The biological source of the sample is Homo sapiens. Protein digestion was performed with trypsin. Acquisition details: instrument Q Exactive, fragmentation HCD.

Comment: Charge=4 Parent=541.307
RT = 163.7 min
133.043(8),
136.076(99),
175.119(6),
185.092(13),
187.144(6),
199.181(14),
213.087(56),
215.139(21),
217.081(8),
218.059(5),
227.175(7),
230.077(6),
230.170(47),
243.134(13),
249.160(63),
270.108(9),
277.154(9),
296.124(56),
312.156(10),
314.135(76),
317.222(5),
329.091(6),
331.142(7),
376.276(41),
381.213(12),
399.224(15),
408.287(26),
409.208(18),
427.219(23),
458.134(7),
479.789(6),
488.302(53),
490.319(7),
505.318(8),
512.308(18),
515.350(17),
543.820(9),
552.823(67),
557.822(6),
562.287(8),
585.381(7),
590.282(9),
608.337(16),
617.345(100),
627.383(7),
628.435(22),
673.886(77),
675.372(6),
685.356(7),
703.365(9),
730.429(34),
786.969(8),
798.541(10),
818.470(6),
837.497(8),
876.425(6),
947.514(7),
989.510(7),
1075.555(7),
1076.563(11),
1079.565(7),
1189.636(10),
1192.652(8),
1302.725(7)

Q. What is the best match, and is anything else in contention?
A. {"YLPDTLLLEEC[Carbamidomethyl]GLLRK[TMT6plex]": "99%"}

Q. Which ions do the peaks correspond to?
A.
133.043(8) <immonium C(cam)>,
136.076(99) <immonium Y>,
175.119(6) <?>,
185.092(13) <internal PD-CO>,
187.144(6) <internal TL-CO>,
199.181(14) <internal LL-CO>,
213.087(56) <internal PD>,
215.139(21) <internal TL>,
217.081(8) <internal DT>,
218.059(5) <internal C[Carbamidomethyl]G>,
227.175(7) <internal LL>,
230.077(6) <?>,
230.170(47) <tag ion>,
243.134(13) <internal LE>,
249.160(63) <a2>,
270.108(9) <?>,
277.154(9) <b2>,
296.124(56) <internal PDT-H2O>,
312.156(10) <?>,
314.135(76) <internal PDT>,
317.222(5) <?>,
329.091(6) <?>,
331.142(7) <internal C[Carbamidomethyl]GL>,
376.276(41) <y1>,
381.213(12) <?>,
399.224(15) <?>,
408.287(26) <y5²⁺>,
409.208(18) <?>,
427.219(23) <internal LPDT>,
458.134(7) <?>,
479.789(6) <y6-NH3²⁺>,
488.302(53) <y6²⁺>,
490.319(7) <?>,
505.318(8) <?>,
512.308(18) <?>,
515.350(17) <y2-NH3>,
543.820(9) <y7-H2O²⁺>,
552.823(67) <y7²⁺>,
557.822(6) <?>,
562.287(8) <a5>,
585.381(7) <?>,
590.282(9) <b5>,
608.337(16) <y8-H2O²⁺>,
617.345(100) <y8²⁺>,
627.383(7) <?>,
628.435(22) <y3-NH3>,
673.886(77) <y9²⁺>,
675.372(6) <a6>,
685.356(7) <b6-H2O>,
703.365(9) <b6>,
730.429(34) <y10²⁺>,
786.969(8) <y11²⁺>,
798.541(10) <y5-NH3>,
818.470(6) <?>,
837.497(8) <y12²⁺>,
876.425(6) <?>,
947.514(7) <?>,
989.510(7) <?>,
1075.555(7) <?>,
1076.563(11) <?>,
1079.565(7) <?>,
1189.636(10) <?>,
1192.652(8) <?>,
1302.725(7) <?>

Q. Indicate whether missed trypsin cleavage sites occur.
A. The peptide has 1, after R15.

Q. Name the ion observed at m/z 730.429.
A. Assignment for m/z 730.429: y10²⁺, i.e. the last 10 residues (LLEECGLLRK), charge 2+.